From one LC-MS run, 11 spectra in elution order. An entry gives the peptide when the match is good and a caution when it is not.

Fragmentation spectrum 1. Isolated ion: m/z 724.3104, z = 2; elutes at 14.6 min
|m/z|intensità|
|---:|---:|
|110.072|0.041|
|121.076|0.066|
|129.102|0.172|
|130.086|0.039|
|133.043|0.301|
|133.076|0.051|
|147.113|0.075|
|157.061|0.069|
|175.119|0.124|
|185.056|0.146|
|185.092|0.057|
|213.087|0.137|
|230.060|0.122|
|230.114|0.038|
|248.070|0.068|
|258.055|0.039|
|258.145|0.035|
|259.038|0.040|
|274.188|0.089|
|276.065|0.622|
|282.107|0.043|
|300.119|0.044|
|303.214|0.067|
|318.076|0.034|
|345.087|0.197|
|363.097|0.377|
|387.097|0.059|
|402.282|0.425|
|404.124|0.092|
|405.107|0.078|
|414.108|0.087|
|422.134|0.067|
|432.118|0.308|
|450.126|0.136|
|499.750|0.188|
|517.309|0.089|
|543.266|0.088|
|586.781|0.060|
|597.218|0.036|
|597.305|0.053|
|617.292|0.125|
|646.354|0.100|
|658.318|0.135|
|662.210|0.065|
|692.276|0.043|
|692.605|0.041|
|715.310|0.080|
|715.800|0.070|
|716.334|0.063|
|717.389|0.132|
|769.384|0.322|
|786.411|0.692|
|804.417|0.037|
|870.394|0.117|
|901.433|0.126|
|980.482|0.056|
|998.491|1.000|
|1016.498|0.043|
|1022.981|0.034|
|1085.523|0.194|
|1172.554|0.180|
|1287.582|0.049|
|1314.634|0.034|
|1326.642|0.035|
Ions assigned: {"147.113": "y1 +K", "303.214": "y2 +R", "402.282": "y3 +V", "517.309": "y4 +D", "646.354": "y5 +E", "717.389": "y6 +A", "786.411": "y7 +S(-h2o)", "901.433": "y8 +D", "998.491": "y9 +P", "499.750": "y9++", "1085.523": "y10 +S", "543.266": "y10++", "1172.554": "y11 +S", "586.781": "y11++", "1287.582": "y12 +D", "276.065": "b2 +C(cam)D", "363.097": "b3 +S", "450.126": "b4 +S", "662.210": "b6 +PD", "129.102": "y1-H2O", "130.086": "y1-NH3", "769.384": "y7-NH3", "980.482": "y9-H2O", "258.055": "b2-H2O", "345.087": "b3-H2O", "432.118": "b4-H2O", "133.043": "a1", "248.070": "a2", "422.134": "a4", "715.310": "precursor-H2O++", "715.800": "precursor-NH3++", "157.061": "internal-DS(-h2o)-CO", "185.056": "internal-DS(-h2o)", "185.092": "internal-SP", "213.087": "internal-PD", "282.107": "internal-PDS(-h2o)", "300.119": "internal-SPD", "597.218": "internal-PDS(-h2o)AED"}
Top candidate: C(cam)DSSPDS(-h2o)AEDVRK
Reliability: 0.90
Other contenders: none found

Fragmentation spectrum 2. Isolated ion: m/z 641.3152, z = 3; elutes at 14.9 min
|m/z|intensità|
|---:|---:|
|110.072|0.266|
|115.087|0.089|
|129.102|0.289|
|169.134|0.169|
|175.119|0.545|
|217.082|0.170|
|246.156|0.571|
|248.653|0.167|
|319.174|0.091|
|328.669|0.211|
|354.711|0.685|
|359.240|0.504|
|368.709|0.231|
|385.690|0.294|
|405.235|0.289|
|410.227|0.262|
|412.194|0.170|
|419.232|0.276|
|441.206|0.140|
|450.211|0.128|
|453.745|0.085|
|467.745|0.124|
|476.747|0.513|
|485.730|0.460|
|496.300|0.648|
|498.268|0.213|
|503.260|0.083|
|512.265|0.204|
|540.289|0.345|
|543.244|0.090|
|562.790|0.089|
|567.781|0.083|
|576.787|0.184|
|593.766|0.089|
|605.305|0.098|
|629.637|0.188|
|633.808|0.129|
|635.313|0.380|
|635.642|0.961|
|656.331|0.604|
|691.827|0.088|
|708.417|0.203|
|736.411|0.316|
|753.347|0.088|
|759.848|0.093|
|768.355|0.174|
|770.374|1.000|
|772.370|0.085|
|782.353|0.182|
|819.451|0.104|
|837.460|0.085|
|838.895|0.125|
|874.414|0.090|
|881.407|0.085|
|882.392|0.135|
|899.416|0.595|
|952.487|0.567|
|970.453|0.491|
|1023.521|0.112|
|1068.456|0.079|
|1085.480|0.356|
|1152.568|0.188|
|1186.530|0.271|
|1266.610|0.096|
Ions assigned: {"175.119": "y1 +R", "246.156": "y2 +A", "359.240": "y3 +L", "496.300": "y4 +H", "248.653": "y4++", "656.331": "y5 +C(cam)", "328.669": "y5++", "770.374": "y6 +N", "385.690": "y6++", "899.416": "y7 +E", "450.211": "y7++", "970.453": "y8 +A", "485.730": "y8++", "1085.480": "y9 +D", "543.244": "y9++", "1186.530": "y10 +T", "593.766": "y10++", "691.827": "y12++ +PV", "412.194": "b4", "540.289": "b5 +K", "319.174": "b6++ +P", "736.411": "b7 +V", "368.709": "b7++", "837.460": "b8 +T", "419.232": "b8++", "952.487": "b9 +D", "476.747": "b9++", "1023.521": "b10 +A", "512.265": "b10++", "1152.568": "b11 +E", "576.787": "b11++", "1266.610": "b12 +N", "633.808": "b12++", "782.353": "b14++ +C(cam)H", "838.895": "b15++ +L", "874.414": "b16++ +A", "753.347": "y6-NH3", "881.407": "y7-H2O", "882.392": "y7-NH3", "441.206": "y7-H2O++", "1068.456": "y9-NH3", "819.451": "b8-H2O", "410.227": "b8-H2O++", "467.745": "b9-H2O++", "503.260": "b10-H2O++", "567.781": "b11-H2O++", "708.417": "a7", "635.313": "precursor-H2O+++", "635.642": "precursor-NH3+++", "217.082": "internal-TD", "110.072": "Imm-H"}
Top candidate: D(-h2o)GTRKPVTDAENC(cam)HLAR
Reliability: 0.55
Other contenders: DGT(-h2o)RKPVTDAENC(cam)HLAR - 0.30
These differ only in where the modification sits.

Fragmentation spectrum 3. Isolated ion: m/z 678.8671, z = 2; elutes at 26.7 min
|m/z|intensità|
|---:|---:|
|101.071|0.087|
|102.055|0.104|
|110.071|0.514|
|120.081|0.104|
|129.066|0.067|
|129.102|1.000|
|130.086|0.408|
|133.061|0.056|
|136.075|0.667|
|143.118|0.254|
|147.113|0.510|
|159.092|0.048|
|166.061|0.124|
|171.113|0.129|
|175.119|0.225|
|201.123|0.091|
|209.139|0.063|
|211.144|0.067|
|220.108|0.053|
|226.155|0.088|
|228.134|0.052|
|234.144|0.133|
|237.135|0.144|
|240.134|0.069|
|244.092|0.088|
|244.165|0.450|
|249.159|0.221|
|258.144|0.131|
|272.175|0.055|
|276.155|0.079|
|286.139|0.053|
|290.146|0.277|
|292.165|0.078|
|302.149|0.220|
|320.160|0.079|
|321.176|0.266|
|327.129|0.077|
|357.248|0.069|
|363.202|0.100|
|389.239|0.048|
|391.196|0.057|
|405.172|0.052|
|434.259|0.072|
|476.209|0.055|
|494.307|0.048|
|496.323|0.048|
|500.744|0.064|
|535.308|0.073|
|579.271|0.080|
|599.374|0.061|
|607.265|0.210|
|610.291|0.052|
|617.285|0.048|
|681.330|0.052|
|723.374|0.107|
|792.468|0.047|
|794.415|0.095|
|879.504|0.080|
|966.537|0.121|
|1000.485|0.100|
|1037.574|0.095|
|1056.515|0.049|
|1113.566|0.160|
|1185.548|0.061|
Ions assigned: {"147.113": "y1 +K", "244.165": "y2 +P", "357.248": "y3 +L", "494.307": "y4 +H", "792.468": "y7 +ANL", "879.504": "y8 +S", "966.537": "y9 +S", "1037.574": "y10 +A", "320.160": "b2 +(fo)-KY", "391.196": "b3 +A", "1000.485": "b9", "500.744": "b9++", "1113.566": "b10 +L", "130.086": "y1-NH3", "226.155": "y2-H2O", "302.149": "b2-H2O", "129.102": "a1", "292.165": "a2", "363.202": "a3", "211.144": "internal-LP", "228.134": "internal-NL", "110.071": "Imm-H", "136.075": "Imm-Y"}
Top candidate: (fo)-KYASSANLHLPK
Reliability: 0.30
Other contenders: K(fo)YASSANLHLPK - 0.20
These differ only in where the modification sits.

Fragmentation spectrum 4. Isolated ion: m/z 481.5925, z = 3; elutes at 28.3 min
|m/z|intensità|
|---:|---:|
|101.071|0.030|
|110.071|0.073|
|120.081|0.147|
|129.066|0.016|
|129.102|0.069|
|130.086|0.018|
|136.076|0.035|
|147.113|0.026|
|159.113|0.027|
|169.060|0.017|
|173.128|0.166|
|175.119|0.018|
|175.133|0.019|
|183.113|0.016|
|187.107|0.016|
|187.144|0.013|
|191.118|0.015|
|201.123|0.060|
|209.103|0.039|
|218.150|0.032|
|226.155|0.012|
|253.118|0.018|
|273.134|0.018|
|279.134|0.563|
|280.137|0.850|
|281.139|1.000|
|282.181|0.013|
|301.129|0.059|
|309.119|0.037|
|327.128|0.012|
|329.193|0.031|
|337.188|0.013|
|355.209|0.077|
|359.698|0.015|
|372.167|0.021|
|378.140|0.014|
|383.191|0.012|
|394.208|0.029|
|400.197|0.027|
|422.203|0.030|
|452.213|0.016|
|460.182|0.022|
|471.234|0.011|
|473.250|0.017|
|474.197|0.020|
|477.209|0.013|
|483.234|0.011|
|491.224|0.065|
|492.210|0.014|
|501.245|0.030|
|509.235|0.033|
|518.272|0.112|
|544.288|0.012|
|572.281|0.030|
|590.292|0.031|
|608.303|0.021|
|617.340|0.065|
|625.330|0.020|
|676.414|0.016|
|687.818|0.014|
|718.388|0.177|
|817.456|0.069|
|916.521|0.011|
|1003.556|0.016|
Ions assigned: {"147.113": "y1 +K", "218.150": "y2 +A", "355.209": "y3 +H", "518.272": "y4 +Y", "617.340": "y5 +V", "718.388": "y6 +T", "359.698": "y6++", "817.456": "y7 +V", "916.521": "y8 +V", "1003.556": "y9 +S", "169.060": "b2 +GQ(-nh3)", "327.128": "b4 +GT", "129.102": "y1-H2O", "130.086": "y1-NH3", "201.123": "y2-NH3", "501.245": "y4-NH3", "309.119": "b4-H2O", "422.203": "b5-H2O", "509.235": "b6-H2O", "608.303": "b7-H2O", "372.167": "internal-YHA", "383.191": "internal-Q(-nh3)GTL", "400.197": "internal-VYH", "471.234": "internal-VYHA", "110.071": "Imm-H", "136.076": "Imm-Y"}
Top candidate: GQ(-nh3)GTLSVVTVYHAK
Reliability: 0.70
Other contenders: none found

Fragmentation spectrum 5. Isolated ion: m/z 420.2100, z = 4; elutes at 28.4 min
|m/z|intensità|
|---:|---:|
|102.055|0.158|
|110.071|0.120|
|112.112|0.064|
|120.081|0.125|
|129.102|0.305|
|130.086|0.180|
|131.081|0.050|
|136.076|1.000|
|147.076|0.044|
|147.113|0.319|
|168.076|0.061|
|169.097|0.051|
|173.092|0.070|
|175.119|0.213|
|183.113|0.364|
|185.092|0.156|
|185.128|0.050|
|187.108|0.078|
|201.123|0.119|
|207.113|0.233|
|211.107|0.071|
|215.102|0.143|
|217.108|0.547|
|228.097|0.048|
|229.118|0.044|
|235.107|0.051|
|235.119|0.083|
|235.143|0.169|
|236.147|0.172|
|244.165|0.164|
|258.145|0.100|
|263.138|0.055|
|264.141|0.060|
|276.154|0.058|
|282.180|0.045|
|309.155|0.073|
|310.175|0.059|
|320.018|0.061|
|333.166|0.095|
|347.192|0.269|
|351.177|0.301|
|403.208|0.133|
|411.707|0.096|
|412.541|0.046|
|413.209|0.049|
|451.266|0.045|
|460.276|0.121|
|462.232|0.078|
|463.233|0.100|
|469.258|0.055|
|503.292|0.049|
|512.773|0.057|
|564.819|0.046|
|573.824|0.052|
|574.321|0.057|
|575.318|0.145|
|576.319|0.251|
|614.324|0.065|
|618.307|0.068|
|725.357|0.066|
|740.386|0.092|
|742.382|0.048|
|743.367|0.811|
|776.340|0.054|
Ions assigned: {"147.113": "y1 +K", "276.154": "y2 +E", "347.192": "y3 +A", "460.276": "y4 +L", "618.307": "y10++", "412.541": "y10+++", "725.357": "y12++ +VD", "229.118": "b2 +EV", "129.102": "y1-H2O", "130.086": "y1-NH3", "258.145": "y2-H2O", "211.107": "b2-H2O", "310.175": "b3-H2O", "102.055": "a1", "201.123": "a2"}
Top candidate: EVVDPTKC(cys)NLLAEK
Reliability: 0.35
Other contenders: none found

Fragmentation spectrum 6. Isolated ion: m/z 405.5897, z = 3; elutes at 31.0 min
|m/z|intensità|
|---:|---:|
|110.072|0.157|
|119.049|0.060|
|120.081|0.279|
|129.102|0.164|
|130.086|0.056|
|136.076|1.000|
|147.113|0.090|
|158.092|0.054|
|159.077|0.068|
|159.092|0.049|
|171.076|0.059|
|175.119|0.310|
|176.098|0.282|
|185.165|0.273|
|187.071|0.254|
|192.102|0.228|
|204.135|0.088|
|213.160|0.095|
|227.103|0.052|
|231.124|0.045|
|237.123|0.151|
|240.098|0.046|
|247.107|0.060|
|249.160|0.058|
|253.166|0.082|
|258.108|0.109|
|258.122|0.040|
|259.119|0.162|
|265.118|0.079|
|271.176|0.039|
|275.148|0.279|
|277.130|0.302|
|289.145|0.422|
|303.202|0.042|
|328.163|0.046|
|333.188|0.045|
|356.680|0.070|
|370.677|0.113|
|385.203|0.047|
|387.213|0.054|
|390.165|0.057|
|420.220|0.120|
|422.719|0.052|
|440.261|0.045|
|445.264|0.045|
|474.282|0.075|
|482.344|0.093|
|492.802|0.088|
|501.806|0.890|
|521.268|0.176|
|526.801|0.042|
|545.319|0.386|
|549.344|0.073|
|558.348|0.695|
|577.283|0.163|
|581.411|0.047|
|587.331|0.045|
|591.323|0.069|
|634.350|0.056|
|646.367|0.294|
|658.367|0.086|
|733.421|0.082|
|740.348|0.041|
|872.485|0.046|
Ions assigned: {"147.113": "y1 +K", "545.319": "y4 +LE(cam)V", "733.421": "y6 +TS", "445.264": "y7++ +R", "501.806": "y8++ +L", "558.348": "y9++ +I", "213.160": "b2 +VI", "482.344": "b4 +LR", "129.102": "y1-H2O", "130.086": "y1-NH3", "872.485": "y7-NH3", "492.802": "y8-H2O++", "549.344": "y9-H2O++", "185.165": "a2"}
Top candidate: VILRTSLE(cam)VK
Reliability: 0.40
Other contenders: VILRTSLEVK(cam) - 0.15
These differ only in where the modification sits.

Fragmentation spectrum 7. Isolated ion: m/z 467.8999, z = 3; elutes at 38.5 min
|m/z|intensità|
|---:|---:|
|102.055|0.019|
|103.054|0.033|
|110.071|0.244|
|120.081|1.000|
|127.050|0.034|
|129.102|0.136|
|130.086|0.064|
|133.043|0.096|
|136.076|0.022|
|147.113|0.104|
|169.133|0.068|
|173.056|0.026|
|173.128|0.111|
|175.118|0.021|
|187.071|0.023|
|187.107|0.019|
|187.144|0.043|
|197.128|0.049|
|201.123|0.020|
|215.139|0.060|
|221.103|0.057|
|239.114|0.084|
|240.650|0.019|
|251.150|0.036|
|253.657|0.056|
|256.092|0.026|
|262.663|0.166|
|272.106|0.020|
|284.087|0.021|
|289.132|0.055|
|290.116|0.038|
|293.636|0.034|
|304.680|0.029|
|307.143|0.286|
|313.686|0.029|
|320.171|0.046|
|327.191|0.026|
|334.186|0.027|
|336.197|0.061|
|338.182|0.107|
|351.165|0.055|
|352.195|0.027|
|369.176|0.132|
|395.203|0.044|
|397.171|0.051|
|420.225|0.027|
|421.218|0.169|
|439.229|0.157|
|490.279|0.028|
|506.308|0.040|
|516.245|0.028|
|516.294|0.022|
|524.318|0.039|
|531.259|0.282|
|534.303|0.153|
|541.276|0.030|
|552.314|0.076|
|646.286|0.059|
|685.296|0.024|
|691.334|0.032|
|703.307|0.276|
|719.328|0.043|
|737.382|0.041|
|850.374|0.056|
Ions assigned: {"147.113": "y1 +K", "307.143": "y2 +C(cam)", "420.225": "y3 +L", "531.259": "y4 +E(-h2o)", "646.286": "y5 +D", "703.307": "y6 +G", "850.374": "y7 +F", "201.123": "b2 +SL", "338.182": "b3 +H", "439.229": "b4 +T", "552.314": "b5 +L", "129.102": "y1-H2O", "130.086": "y1-NH3", "289.132": "y2-H2O", "290.116": "y2-NH3", "685.296": "y6-H2O", "320.171": "b3-H2O", "421.218": "b4-H2O", "534.303": "b5-H2O", "173.128": "a2", "524.318": "a5", "173.056": "internal-GD", "187.144": "internal-TL-CO", "197.128": "internal-TL-H2O", "215.139": "internal-TL", "221.103": "internal-HT-H2O", "239.114": "internal-HT", "251.150": "internal-LH", "284.087": "internal-GDE(-h2o)", "334.186": "internal-LHT-H2O", "352.195": "internal-LHT", "397.171": "internal-GDE(-h2o)L", "110.071": "Imm-H", "120.081": "Imm-F", "133.043": "Imm-C(cam)"}
Top candidate: SLHTLFGDE(-h2o)LC(cam)K
Reliability: 0.60
Other contenders: SLHTLFGD(-h2o)ELC(cam)K - 0.30
These differ only in where the modification sits.

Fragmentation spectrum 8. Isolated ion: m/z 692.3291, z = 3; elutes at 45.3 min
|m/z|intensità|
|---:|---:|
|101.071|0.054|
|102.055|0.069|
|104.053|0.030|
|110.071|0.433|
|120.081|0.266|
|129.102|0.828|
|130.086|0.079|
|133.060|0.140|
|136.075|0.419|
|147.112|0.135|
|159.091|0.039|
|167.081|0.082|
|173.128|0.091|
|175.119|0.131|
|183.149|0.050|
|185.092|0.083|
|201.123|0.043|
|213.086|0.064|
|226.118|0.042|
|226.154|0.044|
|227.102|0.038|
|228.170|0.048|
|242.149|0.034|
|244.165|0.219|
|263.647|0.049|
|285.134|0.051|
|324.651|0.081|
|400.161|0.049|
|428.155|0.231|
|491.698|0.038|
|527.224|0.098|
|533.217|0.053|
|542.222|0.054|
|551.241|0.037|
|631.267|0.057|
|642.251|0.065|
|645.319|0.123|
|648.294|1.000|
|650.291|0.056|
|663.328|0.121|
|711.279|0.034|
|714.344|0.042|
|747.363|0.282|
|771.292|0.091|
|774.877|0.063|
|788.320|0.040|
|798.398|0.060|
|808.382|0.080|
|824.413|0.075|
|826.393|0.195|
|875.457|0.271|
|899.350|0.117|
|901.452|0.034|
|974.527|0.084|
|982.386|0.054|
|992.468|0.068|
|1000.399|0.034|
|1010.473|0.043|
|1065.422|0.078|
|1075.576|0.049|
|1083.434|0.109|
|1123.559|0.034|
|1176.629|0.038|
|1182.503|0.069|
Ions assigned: {"175.119": "y1 +R", "551.241": "y4 +MMN", "648.294": "y5 +P", "324.651": "y5++", "747.363": "y6 +V", "875.457": "y7 +K", "974.527": "y8 +V", "1075.576": "y9 +T", "1176.629": "y10 +T", "774.877": "y13++ +DEQ", "824.413": "y14++ +V", "428.155": "b3 +(fo)-DFH", "527.224": "b4 +V", "642.251": "b5 +D", "771.292": "b6 +E", "899.350": "b7 +Q", "1000.399": "b8 +T", "714.344": "b12++", "631.267": "y5-NH3", "982.386": "b8-H2O", "491.698": "b8-H2O++", "1083.434": "b9-H2O", "542.222": "b9-H2O++", "1182.503": "b10-H2O", "400.161": "a3", "173.128": "internal-TV-CO", "201.123": "internal-TV", "228.170": "internal-VK", "285.134": "internal-FH", "101.071": "Imm-Q", "102.055": "Imm-E", "104.053": "Imm-M", "110.071": "Imm-H", "120.081": "Imm-F"}
Top candidate: (fo)-DFHVDEQTTVKVPMMNR
Reliability: 0.65
Other contenders: none found

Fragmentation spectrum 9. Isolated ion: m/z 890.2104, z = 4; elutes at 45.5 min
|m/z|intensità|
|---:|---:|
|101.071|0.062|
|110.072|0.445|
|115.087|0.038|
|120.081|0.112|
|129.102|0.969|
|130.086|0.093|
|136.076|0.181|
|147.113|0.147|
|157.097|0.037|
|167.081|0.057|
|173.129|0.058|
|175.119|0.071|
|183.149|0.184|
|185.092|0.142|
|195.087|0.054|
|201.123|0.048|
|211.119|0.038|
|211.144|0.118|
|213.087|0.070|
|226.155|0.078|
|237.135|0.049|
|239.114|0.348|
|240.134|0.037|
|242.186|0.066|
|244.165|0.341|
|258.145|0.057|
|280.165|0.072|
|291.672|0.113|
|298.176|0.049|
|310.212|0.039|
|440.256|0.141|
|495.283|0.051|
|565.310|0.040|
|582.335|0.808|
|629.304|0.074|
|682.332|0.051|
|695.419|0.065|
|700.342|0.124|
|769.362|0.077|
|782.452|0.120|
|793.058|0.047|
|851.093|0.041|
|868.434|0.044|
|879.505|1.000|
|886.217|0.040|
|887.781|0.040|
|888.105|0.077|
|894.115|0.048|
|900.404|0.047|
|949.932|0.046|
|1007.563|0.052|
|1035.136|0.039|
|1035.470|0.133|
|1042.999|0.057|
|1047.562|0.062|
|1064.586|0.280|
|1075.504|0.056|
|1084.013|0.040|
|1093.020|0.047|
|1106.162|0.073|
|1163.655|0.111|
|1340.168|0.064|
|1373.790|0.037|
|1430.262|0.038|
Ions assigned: {"175.119": "y1 +R", "582.335": "y6", "291.672": "y6++", "695.419": "y7 +I", "782.452": "y8 +S", "879.505": "y9 +P", "440.256": "y9++", "1007.563": "y10 +Q", "1064.586": "y11 +G", "1163.655": "y12 +V", "1373.790": "y14 +PI", "239.114": "b2 +HT", "629.304": "b6", "700.342": "b7 +A", "769.362": "b8 +S(-h2o)", "868.434": "b9 +V", "900.404": "b18++", "949.932": "b19++ +V", "1093.020": "b22++ +GKT", "851.093": "b26+++", "1340.168": "b27++ +Q", "565.310": "y6-NH3", "495.283": "y10-H2O++", "1047.562": "y11-NH3", "682.332": "b7-H2O", "1084.013": "b22-H2O++", "211.119": "a2", "129.102": "internal-GV-CO", "157.097": "internal-GV", "167.081": "internal-PS-H2O", "173.129": "internal-SI-CO", "183.149": "internal-PI-CO", "185.092": "internal-PS", "201.123": "internal-SI", "211.144": "internal-PI", "237.135": "internal-HV", "240.134": "internal-VAS(-h2o)", "280.165": "internal-PSI-H2O", "298.176": "internal-PSI", "310.212": "internal-PIV", "101.071": "Imm-Q", "110.072": "Imm-H", "120.081": "Imm-F"}
Top candidate: HTFSGVAS(-h2o)VESSSGEAFHVGKTPIVGQPSIPGGPVR
Reliability: 0.15
Other contenders: HTFSGVASVESSS(-h2o)GEAFHVGKTPIVGQPSIPGGPVR - 0.05; HTFSGVASVES(-h2o)SSGEAFHVGKTPIVGQPSIPGGPVR - 0.05; HTFSGVASVESS(-h2o)SGEAFHVGKTPIVGQPSIPGGPVR - 0.05
These differ only in where the modification sits.

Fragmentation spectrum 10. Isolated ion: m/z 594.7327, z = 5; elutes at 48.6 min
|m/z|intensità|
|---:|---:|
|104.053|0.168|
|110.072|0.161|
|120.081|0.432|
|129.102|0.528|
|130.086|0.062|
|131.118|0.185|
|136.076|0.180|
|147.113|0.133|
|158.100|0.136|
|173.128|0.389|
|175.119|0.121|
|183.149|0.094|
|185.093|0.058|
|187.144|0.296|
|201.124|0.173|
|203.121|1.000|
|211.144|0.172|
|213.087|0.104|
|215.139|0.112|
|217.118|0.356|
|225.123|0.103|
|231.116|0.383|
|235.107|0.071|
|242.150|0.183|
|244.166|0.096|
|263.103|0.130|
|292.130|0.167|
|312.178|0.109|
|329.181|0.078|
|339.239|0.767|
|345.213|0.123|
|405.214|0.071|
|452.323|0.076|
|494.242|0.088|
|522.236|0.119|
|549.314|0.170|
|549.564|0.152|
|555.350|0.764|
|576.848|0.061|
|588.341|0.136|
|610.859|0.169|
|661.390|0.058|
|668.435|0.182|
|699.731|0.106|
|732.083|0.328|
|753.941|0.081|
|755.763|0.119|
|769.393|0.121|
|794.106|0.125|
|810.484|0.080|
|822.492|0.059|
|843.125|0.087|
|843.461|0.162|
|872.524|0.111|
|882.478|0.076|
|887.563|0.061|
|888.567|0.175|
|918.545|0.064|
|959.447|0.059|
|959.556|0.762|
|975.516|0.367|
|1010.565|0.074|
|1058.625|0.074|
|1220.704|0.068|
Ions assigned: {"175.119": "y1 +R", "312.178": "y2 +H", "769.393": "y6", "882.478": "y7 +L", "1010.565": "y8 +K", "1220.704": "y10 +PI", "610.859": "y10++", "753.941": "y13++ +TGK", "810.484": "y14++ +I", "661.390": "y17+++ +FSK", "699.731": "y18+++ +D", "732.083": "y19+++ +P", "755.763": "y20+++ +A", "794.106": "y21+++ +D", "843.125": "y22+++ +F", "242.150": "b2 +LQ", "329.181": "b3 +S", "225.123": "b2-NH3", "339.239": "internal-KPI", "452.323": "internal-PIKL", "110.072": "Imm-H", "120.081": "Imm-F", "843.461": "y22+++ M+1"}
Top candidate: LQSLFDAPDFSKITGKPIKLTQVEHR isolated at M+1
Reliability: 0.99
Other contenders: none found

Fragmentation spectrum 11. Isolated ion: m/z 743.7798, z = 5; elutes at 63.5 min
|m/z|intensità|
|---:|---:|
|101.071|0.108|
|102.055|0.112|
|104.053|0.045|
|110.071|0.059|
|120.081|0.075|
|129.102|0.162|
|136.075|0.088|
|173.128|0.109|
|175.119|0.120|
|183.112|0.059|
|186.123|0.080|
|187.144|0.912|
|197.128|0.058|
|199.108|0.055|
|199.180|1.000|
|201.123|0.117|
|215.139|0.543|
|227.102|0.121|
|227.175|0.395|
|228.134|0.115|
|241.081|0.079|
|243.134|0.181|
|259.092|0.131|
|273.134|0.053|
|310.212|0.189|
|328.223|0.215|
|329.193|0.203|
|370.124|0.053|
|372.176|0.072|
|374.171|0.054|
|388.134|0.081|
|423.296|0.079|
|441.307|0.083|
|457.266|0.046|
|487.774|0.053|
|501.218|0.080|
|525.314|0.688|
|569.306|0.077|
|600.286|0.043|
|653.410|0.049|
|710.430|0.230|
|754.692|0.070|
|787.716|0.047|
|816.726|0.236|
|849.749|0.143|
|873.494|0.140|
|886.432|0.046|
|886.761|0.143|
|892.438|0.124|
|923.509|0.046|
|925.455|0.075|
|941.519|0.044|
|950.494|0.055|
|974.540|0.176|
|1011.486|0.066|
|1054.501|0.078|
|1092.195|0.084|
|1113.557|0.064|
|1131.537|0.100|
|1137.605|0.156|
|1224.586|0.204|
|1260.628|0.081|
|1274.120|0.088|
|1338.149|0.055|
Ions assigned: {"175.119": "y1 +R", "1131.537": "y20++", "754.692": "y20+++", "787.716": "y21+++ +V", "1224.586": "y22++ +S", "816.726": "y22+++", "1274.120": "y23++ +V", "849.749": "y23+++", "1338.149": "y24++ +Q", "892.438": "y24+++", "925.455": "y25+++ +V", "1011.486": "y27+++ +EE", "1054.501": "y28+++ +E", "1092.195": "y29+++ +L", "227.175": "b2 +II", "328.223": "b3 +T", "441.307": "b4 +I", "941.519": "b8", "310.212": "b3-H2O", "423.296": "b4-H2O", "923.509": "b8-H2O", "199.180": "a2", "370.124": "internal-EEE-H2O", "372.176": "internal-LEE", "388.134": "internal-EEE", "457.266": "internal-TILE", "501.218": "internal-LEEE", "101.071": "Imm-Q", "102.055": "Imm-E", "104.053": "Imm-M", "136.075": "Imm-Y"}
Top candidate: IITILEEEVQVSVCGLYTYGKPVPGRVTM(ox)NMCR
Reliability: 0.40
Other contenders: IITILEEEVQVSVCGLYTYGKPVPGRVTMNM(ox)CR - 0.30; IITILEEEVQVSVCGLYTYGKPVP(ox)GRVTMNMCR - 0.15
These differ only in where the modification sits.

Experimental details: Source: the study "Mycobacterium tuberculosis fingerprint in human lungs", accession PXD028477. Organisms in this study: Homo sapiens and Mycobacterium tuberculosis H37Rv. Recorded for this sample: material: exhaled breath condensate; extract: total protein, trypsin digest. The proteins underwent trypsin digestion. Source instrument: Q Exactive HF-X.